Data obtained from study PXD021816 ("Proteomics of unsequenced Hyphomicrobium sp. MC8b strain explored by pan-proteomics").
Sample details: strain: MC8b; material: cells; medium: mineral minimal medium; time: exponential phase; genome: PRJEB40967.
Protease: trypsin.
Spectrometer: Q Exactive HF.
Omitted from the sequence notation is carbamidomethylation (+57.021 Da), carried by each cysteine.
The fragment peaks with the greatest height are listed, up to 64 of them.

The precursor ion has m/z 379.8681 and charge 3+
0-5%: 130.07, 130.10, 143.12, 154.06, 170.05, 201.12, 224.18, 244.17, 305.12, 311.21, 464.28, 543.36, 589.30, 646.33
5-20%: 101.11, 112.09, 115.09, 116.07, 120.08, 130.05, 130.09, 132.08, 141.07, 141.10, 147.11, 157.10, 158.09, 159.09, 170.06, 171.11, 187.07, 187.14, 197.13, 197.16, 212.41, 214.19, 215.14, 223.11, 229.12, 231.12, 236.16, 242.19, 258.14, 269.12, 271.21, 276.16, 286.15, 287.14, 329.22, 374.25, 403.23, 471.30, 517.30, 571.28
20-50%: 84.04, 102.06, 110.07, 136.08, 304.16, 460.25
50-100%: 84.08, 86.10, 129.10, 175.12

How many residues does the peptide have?
The peptide has 10 residues.

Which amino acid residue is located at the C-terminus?
R, that is, arginine.

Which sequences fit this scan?
KISYGEGVER
ID confidence: 99%

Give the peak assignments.
84.08 (imm K-NH3), 175.12 (y1), 86.10 (imm L/I), 84.04 (imm E-H2O), 102.06 (imm E), 460.25 (y4), 136.08 (imm Y), 304.16 (y2), 158.09 (y1-NH3), 287.14 (y2-NH3), 112.09 (imm R-NH3), 571.28 (y5-H2O), 403.23 (y3), 286.15 (y2-H2O), 329.22 (b3), 242.19 (b2), 214.19 (a2), 101.11 (a1), 224.18 (b2-H2O), 589.30 (y5), 311.21 (b3-H2O)

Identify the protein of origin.
Large ribosomal subunit protein bL19 (rplS, A0A1I7NT53, Hyphomicrobium facile), residues 82 to 91 (shared; other genes: 1).

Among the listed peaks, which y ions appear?
y1, y2, y3, y4 and y5.

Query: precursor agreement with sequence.
Since the calculated m/z is 379.8681, the error works out to -0.1 ppm.